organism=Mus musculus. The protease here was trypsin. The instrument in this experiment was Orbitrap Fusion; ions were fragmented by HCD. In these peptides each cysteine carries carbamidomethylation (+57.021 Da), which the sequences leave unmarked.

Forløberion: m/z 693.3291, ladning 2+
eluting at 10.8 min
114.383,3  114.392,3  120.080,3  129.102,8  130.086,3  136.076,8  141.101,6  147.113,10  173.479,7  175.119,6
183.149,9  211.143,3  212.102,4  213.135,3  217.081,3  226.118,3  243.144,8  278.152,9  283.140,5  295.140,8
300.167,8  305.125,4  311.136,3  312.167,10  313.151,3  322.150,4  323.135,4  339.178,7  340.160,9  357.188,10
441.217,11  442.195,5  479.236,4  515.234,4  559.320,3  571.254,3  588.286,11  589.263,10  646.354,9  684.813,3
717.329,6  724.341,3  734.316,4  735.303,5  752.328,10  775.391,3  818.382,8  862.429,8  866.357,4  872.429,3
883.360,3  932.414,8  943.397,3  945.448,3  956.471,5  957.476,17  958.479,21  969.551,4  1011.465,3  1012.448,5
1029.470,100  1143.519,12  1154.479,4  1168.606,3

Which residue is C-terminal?
K, lysine.

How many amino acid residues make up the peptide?
It contains 10 residues.

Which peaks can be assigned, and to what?
147.11 y_1+, 278.15 y_2+, 441.22 y_3+, 588.29 y_4+, 717.33 y_5+, 818.38 y_6+, 932.41 y_7+, 1029.47 y_8+, 515.23 y_8++, 1143.52 y_9+, 357.19 b_2+, 945.45 b_7+, 129.10 y_1-H2O+, 130.09 y_1-NH3+, 571.25 y_4-NH3+, 1011.47 y_8-H2O+, 1012.45 y_8-NH3+, 339.18 b_2-H2O+, 340.16 b_2-NH3+, 684.81 precursor-NH3++, 212.10 int(NP), 295.14 int(PNT-H2O), 311.14 int(FY), 313.15 int(PNT), 442.20 int(PNTE), 589.26 int(PNTEF), 752.33 int(PNTEFY), 120.08 immonium F, 136.08 immonium Y

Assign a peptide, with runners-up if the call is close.
K(gg)NPNTEFYMK
P(correct): 99%
Runners-up: -